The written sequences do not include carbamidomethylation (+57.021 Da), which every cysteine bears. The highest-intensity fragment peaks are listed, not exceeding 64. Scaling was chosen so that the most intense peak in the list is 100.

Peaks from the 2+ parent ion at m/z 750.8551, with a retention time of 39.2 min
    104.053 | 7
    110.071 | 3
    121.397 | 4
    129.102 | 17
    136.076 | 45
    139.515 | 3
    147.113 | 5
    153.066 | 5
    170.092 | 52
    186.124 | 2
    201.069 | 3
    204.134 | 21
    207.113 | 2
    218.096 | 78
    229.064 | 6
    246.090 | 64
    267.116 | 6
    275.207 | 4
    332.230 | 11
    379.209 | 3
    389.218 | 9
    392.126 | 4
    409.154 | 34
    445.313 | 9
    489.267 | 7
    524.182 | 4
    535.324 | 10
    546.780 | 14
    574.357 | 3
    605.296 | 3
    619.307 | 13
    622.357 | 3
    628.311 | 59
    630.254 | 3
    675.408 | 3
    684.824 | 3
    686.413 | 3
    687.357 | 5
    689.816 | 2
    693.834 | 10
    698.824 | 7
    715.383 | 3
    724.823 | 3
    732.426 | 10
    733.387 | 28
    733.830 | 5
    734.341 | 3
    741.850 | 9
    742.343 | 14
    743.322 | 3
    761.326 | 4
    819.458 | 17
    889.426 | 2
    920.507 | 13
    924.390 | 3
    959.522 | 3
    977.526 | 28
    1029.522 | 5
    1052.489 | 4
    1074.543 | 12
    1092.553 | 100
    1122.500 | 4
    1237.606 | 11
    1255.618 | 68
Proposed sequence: NMYN[Deamidated]GTSGTELKGK
Est. probability: 0.99
Elemental formula: C62H101N17O24S
Mass error: +2.0 ppm
Intensity explained: 78%
Residues whose order the peaks leave open: none
Fragment ions: {"Imm-M": 104.053, "y(1)-H2O": 129.102, "Imm-Y": 136.076, "y(1)": 147.113, "y(2)-H2O": 186.124, "y(2)": 204.134, "a(2)": 218.096, "b(2)-NH3": 229.064, "b(2)": 246.090, "y(3)": 332.230, "b(3)-NH3": 392.126, "b(3)": 409.154, "y(4)": 445.313, "y(10)++": 489.267, "b(4)": 524.182, "y(11)++": 546.780, "y(5)": 574.357, "y(12)-H2O++": 619.307, "y(12)++": 628.311, "y(6)": 675.408, "y(13)-H2O++": 684.824, "y(13)++": 693.834, "y(7)": 732.426, "precursor-H2O++": 741.850, "precursor-NH3++": 742.343, "y(8)": 819.458, "y(9)": 920.507, "y(10)-H2O": 959.522, "y(10)": 977.526, "y(11)-H2O": 1074.543, "y(11)": 1092.553, "y(12)-H2O": 1237.606, "y(12)": 1255.618}

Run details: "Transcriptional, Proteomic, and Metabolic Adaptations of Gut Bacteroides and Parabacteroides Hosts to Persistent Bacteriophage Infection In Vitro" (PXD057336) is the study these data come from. Proteolysis was carried out with trypsin. The measurements used Orbitrap Exploris 480 as the mass spectrometer and HCD for fragmentation.